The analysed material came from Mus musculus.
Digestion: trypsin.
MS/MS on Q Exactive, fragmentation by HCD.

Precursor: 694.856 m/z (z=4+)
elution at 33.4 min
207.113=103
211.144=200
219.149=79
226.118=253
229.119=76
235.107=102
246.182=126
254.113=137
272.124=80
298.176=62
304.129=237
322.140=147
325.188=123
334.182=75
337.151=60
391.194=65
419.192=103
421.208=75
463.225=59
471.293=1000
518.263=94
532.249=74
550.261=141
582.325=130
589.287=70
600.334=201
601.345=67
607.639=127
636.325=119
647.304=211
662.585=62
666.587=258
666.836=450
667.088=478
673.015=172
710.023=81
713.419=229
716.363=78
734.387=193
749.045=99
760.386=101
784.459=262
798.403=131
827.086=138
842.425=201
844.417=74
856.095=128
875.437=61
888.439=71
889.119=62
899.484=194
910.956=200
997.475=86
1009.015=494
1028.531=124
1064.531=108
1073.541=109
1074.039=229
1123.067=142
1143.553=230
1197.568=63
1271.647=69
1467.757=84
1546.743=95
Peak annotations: 246.182 [y2 +VK], 471.293 [y4 +PQ], 600.334 [y5 +E], 713.419 [y6 +L], 784.459 [y7 +A], 899.484 [y8 +D], 1028.531 [y9 +E], 1143.553 [y10 +D], 1271.647 [y11 +K], 636.325 [y11^2], 1467.757 [y13 +PV], 734.387 [y13^2], 842.425 [y15^2 +SE], 910.956 [y16^2 +H], 607.639 [y16^3], 1009.015 [y18^2 +PV], 673.015 [y18^3], 1073.541 [y19^2 +E], 1123.067 [y20^2 +V], 749.045 [y20^3], 827.086 [y22^3 +SF], 856.095 [y23^3 +S], 888.439 [y24^3 +P], 666.587 [y24^4], 211.144 [b2 +LP], 298.176 [b3 +S], 760.386 [b7], 844.417 [b23^3], 582.325 [y5-H2O], 1064.531 [y19-H2O^2], 207.113 [SF-CO internal], 226.118 [PQ internal], 229.119 [VE internal], 235.107 [SF internal], 254.113 [PSS-H2O internal], 272.124 [PSS internal], 304.129 [SSF-H2O internal], 322.140 [SSF internal], 325.188 [PQV internal], 419.192 [PSSF internal], 421.208 [SSFV internal], 518.263 [PSSFV internal], 550.261 [PVHSE internal], 647.304 [PSSFVE internal], 666.836 [y24^4+i], 667.088 [y24^4+2i], 1074.039 [y19^2+i]
Assignment: LPSSFVEPVHSEPVKDEDALEPQVK
Certainty: 0.99
Close rivals: none
Calculated monoisotopic mass: 2775.3967 Da; Matched intensity: 87%; Cleavages seen: 18 of 24; Precursor neutral mass: 2775.395 Da